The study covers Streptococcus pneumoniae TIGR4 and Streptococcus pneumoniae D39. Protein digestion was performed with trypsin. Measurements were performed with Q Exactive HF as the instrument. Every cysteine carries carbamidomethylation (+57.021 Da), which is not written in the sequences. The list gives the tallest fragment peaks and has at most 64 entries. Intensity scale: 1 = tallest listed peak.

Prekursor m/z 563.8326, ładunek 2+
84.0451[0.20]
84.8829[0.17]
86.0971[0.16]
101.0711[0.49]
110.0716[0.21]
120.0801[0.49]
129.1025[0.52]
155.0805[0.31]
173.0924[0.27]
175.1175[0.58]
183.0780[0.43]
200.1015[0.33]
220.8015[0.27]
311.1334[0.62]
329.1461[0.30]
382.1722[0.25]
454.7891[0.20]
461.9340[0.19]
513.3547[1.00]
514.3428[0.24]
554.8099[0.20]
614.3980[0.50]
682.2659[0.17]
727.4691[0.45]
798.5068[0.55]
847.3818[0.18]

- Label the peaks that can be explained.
    175.1175 y1 +R
  513.3547 y4 +PIK
  614.3980 y5 +T
  727.4691 y6 +L
  798.5068 y7 +A
  329.1461 b3 +EAQ
  454.7891 y8-H2O^2
  183.0780 b2-H2O
  311.1334 b3-H2O
  382.1722 b4-H2O
  173.0924 a2
  200.1015 int(AQ)
  84.0451 imm E-H2O
  86.0971 imm L/I
  101.0711 imm Q

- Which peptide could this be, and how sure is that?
  EAQALTPIKR, probability 0.99

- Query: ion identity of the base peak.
  The identity of the m/z 513.3547 peak is y4: the last 4 residues (PIKR), charge 1+.

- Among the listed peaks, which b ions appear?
  b3.